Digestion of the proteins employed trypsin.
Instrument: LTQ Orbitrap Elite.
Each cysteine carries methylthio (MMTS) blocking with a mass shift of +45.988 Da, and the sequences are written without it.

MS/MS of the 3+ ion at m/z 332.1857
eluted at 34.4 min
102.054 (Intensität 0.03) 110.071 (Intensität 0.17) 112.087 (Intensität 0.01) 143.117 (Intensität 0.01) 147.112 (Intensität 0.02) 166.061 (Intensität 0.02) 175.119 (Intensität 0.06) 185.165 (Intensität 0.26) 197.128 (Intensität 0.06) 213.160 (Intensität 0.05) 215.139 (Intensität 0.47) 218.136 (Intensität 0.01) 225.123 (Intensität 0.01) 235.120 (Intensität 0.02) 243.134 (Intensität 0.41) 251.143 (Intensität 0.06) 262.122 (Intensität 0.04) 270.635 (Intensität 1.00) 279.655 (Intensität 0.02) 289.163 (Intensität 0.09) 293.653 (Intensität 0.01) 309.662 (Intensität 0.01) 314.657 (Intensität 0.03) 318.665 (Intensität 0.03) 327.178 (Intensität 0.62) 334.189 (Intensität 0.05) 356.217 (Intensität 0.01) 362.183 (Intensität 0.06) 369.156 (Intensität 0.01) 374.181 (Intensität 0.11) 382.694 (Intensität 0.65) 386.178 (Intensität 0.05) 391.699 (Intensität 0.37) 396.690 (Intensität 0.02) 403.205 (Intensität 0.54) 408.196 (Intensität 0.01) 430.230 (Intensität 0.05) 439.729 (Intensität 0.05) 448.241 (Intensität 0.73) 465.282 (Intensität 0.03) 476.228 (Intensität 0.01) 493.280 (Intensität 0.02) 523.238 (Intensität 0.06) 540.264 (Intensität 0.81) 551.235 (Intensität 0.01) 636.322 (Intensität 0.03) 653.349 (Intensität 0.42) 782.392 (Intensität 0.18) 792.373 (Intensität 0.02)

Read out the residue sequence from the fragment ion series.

The neutral mass calculated from the precursor m/z 332.1857 and charge 3+ is 993.535 Da.

y series (read from the C-terminus; start 19.018, water plus a proton):
y1 175.119: +156.101 = R
y2 289.163: +114.044 = N
y3 403.205: +114.042 = N
y4 540.264: +137.059 = H
y5 653.349: +113.085 = L/I
y6 782.392: +129.043 = E
MH+ exceeds the last y ion by 212.15, corresponding to a gap, perhaps L/I + V

Partial sequence: [gap 212.15]ELHNNR. Each L may be isoleucine.

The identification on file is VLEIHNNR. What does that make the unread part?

- VL: calculated 212.152, observed 212.15
Its calculated mass is 993.536 Da, and the precursor gives 993.535.

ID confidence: 99%
Labelled peaks:
y4^2+: 270.635
y4: 540.264
y7^2+: 448.241
y6-H2O^2+: 382.694
y5^2+: 327.178
y3: 403.205
int LE-CO: 215.139
y5: 653.349
int LE: 243.134
y6^2+: 391.699
a2: 185.165
y6: 782.392
imm(H): 110.071
y2: 289.163
y1: 175.119
y4-NH3: 523.238
b2: 213.160
y3-NH3: 386.178
y7-NH3^2+: 439.729
y4-NH3^2+: 262.122
y5-NH3^2+: 318.665
imm(E): 102.054
y5-NH3: 636.322
int LEIH: 493.280
int LEI: 356.217
int LE-H2O: 225.123
imm(R-NH3): 112.087